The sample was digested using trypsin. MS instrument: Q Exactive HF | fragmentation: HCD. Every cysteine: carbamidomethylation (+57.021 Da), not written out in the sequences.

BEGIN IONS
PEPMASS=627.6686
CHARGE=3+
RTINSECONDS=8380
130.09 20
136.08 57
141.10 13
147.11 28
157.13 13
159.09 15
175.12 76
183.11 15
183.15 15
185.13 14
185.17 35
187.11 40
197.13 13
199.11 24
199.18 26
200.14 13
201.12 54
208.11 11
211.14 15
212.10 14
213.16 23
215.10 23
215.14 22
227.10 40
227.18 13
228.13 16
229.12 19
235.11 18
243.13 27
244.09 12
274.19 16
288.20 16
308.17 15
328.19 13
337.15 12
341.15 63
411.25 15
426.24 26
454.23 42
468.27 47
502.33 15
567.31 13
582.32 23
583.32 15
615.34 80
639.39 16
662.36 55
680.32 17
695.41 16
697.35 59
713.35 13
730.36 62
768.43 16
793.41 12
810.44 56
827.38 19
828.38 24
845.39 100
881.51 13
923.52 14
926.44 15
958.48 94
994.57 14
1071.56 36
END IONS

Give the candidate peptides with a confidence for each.
DLKPENILLDDFGHVR - 99%

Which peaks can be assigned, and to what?
- y1, 175.12
- internal-PE-CO, 199.11
- internal-IL-CO, 199.18
- internal-NI-CO, 200.14
- a2, 201.12
- internal-PE, 227.10
- internal-IL, 227.18
- internal-NI, 228.13
- b2, 229.12
- internal-EN, 244.09
- y2, 274.19
- y5 2+, 308.17
- internal-PEN, 341.15
- y3, 411.25
- internal-PENI, 454.23
- y4, 468.27
- b10-H2O 2+, 567.31
- y5, 615.34
- b6-NH3, 680.32
- b6, 697.35
- y6, 730.36
- b7-NH3, 793.41
- b7, 810.44
- y7-H2O, 827.38
- y7, 845.39
- b8, 923.52
- y8, 958.48
- y9, 1071.56

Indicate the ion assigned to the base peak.
The peak at m/z 845.39 is y7: the last 7 residues (DDFGHVR), charge 1+.

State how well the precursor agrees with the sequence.
Against the calculated m/z of 627.6670, the error is +2.5 ppm.

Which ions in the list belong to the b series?
b2, b6, b7 and b8.